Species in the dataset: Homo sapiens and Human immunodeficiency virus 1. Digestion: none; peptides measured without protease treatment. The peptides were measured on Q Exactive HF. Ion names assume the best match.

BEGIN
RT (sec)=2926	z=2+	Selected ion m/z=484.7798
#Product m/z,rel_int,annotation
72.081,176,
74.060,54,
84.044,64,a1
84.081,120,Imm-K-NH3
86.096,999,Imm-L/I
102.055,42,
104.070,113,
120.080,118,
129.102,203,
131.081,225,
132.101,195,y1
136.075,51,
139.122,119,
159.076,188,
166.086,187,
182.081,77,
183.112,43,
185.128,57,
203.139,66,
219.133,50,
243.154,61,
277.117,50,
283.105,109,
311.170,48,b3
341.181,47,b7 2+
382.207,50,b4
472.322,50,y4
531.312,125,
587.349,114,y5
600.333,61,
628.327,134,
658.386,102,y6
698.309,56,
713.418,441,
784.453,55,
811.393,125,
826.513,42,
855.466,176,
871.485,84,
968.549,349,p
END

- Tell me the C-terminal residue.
  The residue is leucine or isoleucine (L/I).

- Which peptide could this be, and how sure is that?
  [-17.0265]-QAKADLARL
Certainty: 0.99

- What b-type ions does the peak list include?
  b3, b4 and b7.